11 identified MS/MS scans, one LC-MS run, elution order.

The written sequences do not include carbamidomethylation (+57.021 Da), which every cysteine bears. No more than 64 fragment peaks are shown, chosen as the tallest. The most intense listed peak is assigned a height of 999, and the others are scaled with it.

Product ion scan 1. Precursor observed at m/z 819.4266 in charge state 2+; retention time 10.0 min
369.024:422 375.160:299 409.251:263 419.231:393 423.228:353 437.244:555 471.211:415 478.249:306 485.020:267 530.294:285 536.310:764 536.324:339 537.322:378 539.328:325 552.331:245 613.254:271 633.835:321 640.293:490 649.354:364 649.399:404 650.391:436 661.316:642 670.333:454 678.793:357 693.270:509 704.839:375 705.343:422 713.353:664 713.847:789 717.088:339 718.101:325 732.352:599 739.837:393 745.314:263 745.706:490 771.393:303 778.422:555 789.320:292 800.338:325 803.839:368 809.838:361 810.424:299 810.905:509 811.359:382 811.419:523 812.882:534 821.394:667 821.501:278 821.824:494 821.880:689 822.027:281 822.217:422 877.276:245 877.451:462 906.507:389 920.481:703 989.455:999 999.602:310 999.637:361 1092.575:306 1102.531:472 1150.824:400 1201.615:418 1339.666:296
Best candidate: VLSHVIEQANASQNK [90%]
Formula: C69H116N22O24
Precursor mass error: -8.9 ppm
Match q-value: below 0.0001
Fragment matches: 989.455 [y9+] | 713.353 [y13++] | 661.316 [y6+] | 732.352 [y7+] | 437.244 [b4+] | 810.905 [precursor-NH3++] | 1102.531 [y10+] | 705.343 [y13-NH3++ 13C] | 1201.615 [y11+] | 649.399 [b6+] | 419.231 [b4-H2O+] | 906.507 [b8+] | 704.839 [y13-NH3++] | 536.324 [b5+] | 810.424 [precursor-H2O++] | 409.251 [a4+]

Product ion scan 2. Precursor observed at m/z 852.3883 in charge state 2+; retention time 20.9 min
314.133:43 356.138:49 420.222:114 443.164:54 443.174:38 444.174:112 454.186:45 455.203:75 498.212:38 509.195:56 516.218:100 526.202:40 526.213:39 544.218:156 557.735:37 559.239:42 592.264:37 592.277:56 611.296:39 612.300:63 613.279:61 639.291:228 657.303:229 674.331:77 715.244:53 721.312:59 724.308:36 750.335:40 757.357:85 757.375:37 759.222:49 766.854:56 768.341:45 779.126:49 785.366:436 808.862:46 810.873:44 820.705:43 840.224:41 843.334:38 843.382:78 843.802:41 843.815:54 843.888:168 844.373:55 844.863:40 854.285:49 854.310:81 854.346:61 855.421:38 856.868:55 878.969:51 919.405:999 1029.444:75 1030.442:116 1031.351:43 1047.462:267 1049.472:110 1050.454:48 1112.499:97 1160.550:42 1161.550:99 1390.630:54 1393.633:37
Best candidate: SPEETIQPTEGDICK [99%]
Formula: C70H114N18O29S
Precursor mass error: -5.8 ppm
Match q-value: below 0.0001
Fragment matches: 919.405 [y8+] | 785.366 [b7+] | 1047.462 [y9+] | 657.303 [b6+] | 639.291 [b6-H2O+] | 843.888 [precursor-NH3++] | 544.218 [b5+] | 1030.442 [y9-NH3+] | 420.222 [y3+] | 1112.499 [b10+] | 843.382 [precursor-H2O++] | 1029.444 [y9-H2O+] | 613.279 [int PTEGDI] | 721.312 [y6+] | 592.277 [y5+] | 1390.630 [y12+] | 808.862 [y14++] | 768.341 [b7-NH3+] | 314.133 [b3+] | 1160.550 [y10+] | 526.213 [b5-H2O+] | 443.174 [b4+]

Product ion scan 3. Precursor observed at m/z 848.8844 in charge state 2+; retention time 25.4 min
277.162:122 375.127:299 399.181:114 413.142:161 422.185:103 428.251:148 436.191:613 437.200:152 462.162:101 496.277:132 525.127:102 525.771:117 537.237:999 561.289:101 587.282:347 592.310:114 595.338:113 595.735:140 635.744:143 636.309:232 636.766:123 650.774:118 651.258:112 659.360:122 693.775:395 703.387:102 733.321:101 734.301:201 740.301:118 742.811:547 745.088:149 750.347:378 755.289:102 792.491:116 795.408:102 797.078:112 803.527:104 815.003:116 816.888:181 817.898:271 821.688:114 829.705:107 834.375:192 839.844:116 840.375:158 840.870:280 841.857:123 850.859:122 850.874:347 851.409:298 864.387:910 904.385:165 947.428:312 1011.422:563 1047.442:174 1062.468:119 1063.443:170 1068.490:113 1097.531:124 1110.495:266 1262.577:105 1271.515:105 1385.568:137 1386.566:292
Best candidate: LVVDCVM(ox)NNVTCTR [99%]
Formula: C67H117N21O24S3
Precursor mass error: -11.8 ppm
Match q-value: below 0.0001
Fragment matches: 537.237 [y4+] | 864.387 [y7+] | 436.191 [y3+] | 1011.422 [y8+] | 742.811 [y12++] | 750.347 [y6+] | 587.282 [b5+] | 947.428 [b8+] | 375.127 [int VDC] | 840.870 [precursor-NH3++ 13C] | 1110.495 [y9+] | 636.309 [y5+] | 734.301 [y12-NH3++] | 816.888 [precursor-CH4SO++] | 840.375 [precursor-NH3++] | 1385.568 [y11+] | 733.321 [y6-NH3+]

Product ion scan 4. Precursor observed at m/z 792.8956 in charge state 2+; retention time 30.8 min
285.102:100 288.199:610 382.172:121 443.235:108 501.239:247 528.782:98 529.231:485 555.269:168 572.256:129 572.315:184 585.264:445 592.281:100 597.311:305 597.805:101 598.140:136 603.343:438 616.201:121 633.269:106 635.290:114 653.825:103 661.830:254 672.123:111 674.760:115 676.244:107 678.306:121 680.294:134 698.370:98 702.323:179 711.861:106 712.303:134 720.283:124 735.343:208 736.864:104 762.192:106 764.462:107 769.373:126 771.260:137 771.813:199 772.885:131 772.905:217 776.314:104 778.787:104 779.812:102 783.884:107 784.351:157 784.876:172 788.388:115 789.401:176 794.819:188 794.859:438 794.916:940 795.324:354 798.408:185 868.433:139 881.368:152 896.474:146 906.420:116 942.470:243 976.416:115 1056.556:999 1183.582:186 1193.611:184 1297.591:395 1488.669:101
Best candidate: YVEHPQIDSLDLR [90%]
Formula: C70H109N19O23
Precursor mass error: -11.2 ppm
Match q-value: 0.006
Fragment matches: 1056.556 [y9+] | 288.199 [y2+] | 529.231 [b4+] | 603.343 [y5+] | 1297.591 [b11+] | 597.311 [y10++] | 661.830 [y11++] | 501.239 [a4+] | 942.470 [y8-NH3+] | 1193.611 [y10+] | 783.884 [precursor-H2O++] | 528.782 [y9++]

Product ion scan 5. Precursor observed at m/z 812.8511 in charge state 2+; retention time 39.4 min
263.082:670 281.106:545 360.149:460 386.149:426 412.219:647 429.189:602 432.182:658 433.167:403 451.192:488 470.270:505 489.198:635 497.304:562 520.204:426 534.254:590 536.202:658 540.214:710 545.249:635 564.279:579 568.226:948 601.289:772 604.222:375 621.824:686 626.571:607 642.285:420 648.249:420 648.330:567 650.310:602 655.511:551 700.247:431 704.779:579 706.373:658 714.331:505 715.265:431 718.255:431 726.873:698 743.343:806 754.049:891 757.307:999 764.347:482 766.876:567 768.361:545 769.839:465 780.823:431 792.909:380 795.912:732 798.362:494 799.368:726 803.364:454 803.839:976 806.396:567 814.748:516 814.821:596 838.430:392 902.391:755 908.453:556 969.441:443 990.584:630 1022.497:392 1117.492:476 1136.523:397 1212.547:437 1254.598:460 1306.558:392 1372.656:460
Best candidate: MDLEDNTELIEM(ox)R [90%]
Formula: C65H109N17O27S2
Precursor mass error: -15.0 ppm
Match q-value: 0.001
Fragment matches: 803.839 [precursor-H2O++] | 489.198 [b4+] | 564.279 [y4+] | 806.396 [y6+] | 451.192 [y3+] | 360.149 [b3+] | 700.247 [b6-H2O+] | 718.255 [b6+] | 1136.523 [y9+] | 604.222 [b5+]

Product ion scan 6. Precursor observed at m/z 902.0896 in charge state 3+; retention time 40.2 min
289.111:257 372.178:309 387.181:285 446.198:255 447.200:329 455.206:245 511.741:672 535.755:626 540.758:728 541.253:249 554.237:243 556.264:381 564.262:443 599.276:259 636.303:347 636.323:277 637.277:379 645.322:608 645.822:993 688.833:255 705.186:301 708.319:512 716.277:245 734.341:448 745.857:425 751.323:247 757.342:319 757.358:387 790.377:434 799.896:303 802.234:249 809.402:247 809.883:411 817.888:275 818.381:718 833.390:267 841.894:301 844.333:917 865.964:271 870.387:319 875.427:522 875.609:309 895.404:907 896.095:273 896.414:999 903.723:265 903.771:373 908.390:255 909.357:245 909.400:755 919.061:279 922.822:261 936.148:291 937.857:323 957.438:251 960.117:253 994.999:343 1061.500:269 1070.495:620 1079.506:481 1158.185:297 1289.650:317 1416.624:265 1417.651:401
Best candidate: SPGGSSGGEGALIGSGGSPLGLGTDM(ox)GGSIR [90%]
Formula: C109H182N34O44S
Precursor mass error: -11.1 ppm
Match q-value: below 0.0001
Fragment matches: 896.414 [precursor-NH3+++] | 844.333 [b11+] | 909.400 [y9+] | 511.741 [y10++] | 1070.495 [b13+] | 645.322 [y13++] | 1079.506 [y11+] | 745.857 [y16++] | 636.303 [y6+] | 994.999 [y22++] | 1289.650 [y13+] | 387.181 [int LGTD] | 636.323 [y13-H2O++] | 817.888 [y18++] | 896.095 [precursor-H2O+++] | 1061.500 [y11-H2O+] | 289.111 [int GGSS] | 446.198 [y9-H2O++] | 688.833 [y14++] | 957.438 [b12+] | 751.323 [y7+] | 455.206 [y9++] | 716.277 [b9+]

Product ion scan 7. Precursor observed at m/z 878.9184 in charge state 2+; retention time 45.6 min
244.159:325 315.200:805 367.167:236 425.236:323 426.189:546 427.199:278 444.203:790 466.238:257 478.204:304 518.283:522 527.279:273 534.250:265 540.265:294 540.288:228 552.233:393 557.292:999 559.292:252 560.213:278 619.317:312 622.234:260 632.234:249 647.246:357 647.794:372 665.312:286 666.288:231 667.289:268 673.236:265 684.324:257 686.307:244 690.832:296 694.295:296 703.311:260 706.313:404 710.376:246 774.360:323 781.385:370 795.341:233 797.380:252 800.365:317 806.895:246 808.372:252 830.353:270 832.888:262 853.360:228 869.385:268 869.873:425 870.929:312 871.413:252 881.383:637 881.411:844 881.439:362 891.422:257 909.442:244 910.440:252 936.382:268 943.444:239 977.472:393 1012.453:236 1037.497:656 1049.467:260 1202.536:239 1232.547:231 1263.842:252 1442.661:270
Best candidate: SNLELYQQYTAMAPK [90%]
Formula: C78H121N19O25S
Precursor mass error: -15.9 ppm
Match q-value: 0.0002
Fragment matches: 557.292 [b5+] | 315.200 [y3+] | 444.203 [b4+] | 1037.497 [y9+] | 426.189 [b4-H2O+] | 781.385 [y7+] | 244.159 [y2+] | 540.265 [b5-NH3+] | 1442.661 [b12+] | 534.250 [int ELYQ] | 891.422 [y8-H2O+] | 910.440 [y8+ 13C] | 909.442 [y8+]

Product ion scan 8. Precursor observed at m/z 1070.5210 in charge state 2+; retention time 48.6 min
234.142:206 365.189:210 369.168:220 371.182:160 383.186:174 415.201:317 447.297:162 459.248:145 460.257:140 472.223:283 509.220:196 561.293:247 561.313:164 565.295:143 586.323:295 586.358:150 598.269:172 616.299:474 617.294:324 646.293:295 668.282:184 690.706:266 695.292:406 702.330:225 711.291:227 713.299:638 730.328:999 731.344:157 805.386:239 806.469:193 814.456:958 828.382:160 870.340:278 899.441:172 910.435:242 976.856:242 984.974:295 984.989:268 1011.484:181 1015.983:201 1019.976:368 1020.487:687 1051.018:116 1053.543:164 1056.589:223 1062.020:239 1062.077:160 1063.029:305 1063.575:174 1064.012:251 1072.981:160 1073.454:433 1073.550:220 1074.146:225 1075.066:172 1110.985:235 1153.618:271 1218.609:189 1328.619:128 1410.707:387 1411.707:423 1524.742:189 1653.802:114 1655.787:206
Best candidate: TANTVENPCPEIPGVDVISK [90%]
Formula: C91H150N24O33S
Precursor mass error: -11.4 ppm
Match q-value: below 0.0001
Fragment matches: 730.328 [b7+] | 814.456 [y8+] | 713.299 [b7-NH3+] | 616.299 [b6+] | 1411.707 [y13+ 13C] | 1410.707 [y13+] | 1153.618 [y11+] | 1062.020 [precursor-NH3++] | 702.330 [a7+] | 1056.589 [y10+] | 234.142 [y2+] | 1524.742 [y14+] | 1011.484 [y19-NH3++] | 598.269 [b6-H2O+] | 561.313 [y5+] | 1653.802 [y15+]

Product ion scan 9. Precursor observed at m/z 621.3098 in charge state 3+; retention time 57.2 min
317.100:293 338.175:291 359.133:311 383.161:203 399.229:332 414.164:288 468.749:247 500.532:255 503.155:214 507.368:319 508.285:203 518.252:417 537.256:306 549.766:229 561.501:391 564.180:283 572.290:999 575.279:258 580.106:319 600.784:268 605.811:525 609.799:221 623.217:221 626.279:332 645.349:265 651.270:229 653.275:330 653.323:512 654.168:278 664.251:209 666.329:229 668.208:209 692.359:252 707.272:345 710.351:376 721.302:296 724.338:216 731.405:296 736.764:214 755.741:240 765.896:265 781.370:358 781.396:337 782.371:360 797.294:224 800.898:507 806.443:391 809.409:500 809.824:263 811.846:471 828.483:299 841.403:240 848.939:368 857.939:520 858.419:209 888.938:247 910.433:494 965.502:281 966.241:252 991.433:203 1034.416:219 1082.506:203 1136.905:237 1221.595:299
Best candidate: FPSLSLHGIEGAFSGSGAK [90%]
Formula: C84H128N22O26
Precursor mass error: -15.8 ppm
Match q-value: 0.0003
Fragment matches: 857.939 [y18++] | 653.323 [y7+] | 800.898 [y17-NH3++] | 809.409 [y17++] | 910.433 [y10+] | 848.939 [y18-H2O++] | 600.784 [y13-NH3++] | 645.349 [b6+] | 765.896 [y16++] | 858.419 [b18++]

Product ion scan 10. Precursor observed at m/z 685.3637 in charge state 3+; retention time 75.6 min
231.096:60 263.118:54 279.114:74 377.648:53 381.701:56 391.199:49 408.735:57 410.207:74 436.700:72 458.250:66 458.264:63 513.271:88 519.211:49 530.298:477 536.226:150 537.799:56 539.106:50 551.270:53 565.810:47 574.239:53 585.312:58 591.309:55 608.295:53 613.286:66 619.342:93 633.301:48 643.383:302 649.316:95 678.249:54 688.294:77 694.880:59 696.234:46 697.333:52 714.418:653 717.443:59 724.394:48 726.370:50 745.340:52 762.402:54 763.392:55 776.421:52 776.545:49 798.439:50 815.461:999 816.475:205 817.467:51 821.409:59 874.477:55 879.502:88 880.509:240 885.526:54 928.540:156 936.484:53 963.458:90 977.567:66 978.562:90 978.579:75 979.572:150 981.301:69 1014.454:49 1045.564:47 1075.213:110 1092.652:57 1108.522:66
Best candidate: IDSGLYLGSGYLTAIQNLR [90%]
Formula: C92H148N24O29
Precursor mass error: -7.4 ppm
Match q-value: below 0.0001
Fragment matches: 815.461 [y7+] | 714.418 [y6+] | 530.298 [y4+] | 643.383 [y5+] | 928.540 [y8+] | 649.316 [b6+] | 963.458 [b10+] | 513.271 [y4-NH3+] | 1108.522 [b11-H2O+] | 694.880 [y13-NH3++] | 537.799 [y9-NH3++] | 762.402 [b7+] | 776.421 [y14-NH3++] | 798.439 [y7-NH3+] | 565.810 [y10-H2O++]

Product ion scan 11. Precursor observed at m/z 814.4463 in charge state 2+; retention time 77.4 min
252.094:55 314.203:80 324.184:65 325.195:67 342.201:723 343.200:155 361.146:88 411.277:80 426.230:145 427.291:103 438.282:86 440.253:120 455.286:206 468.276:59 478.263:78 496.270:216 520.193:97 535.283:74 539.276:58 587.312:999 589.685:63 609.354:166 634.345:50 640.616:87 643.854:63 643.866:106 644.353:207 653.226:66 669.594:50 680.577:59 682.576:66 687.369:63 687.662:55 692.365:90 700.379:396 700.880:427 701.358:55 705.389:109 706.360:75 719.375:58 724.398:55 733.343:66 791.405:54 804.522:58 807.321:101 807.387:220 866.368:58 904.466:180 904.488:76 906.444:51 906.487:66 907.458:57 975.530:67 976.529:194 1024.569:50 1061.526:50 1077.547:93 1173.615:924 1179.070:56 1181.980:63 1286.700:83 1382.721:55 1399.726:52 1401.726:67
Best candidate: ELVIPGIVDFEQIR [90%]
Formula: C75H122N18O22
Precursor mass error: -12.3 ppm
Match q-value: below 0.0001
Fragment matches: 587.312 [y10++] | 1173.615 [y10+] | 342.201 [b3+] | 807.387 [y6+] | 455.286 [b4+] | 609.354 [b6+] | 427.291 [a4+] | 692.365 [y5+] | 1286.700 [y11+] | 314.203 [a3+] | 324.184 [b3-H2O+] | 643.854 [y11++] | 906.444 [y7+]

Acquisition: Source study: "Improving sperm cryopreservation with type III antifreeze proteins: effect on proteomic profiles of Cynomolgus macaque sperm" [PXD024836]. The sample: organism: Macaca fascicularis; material: sperm. Protein cleavage by trypsin. The experiment used timsTOF Pro as its mass spectrometer.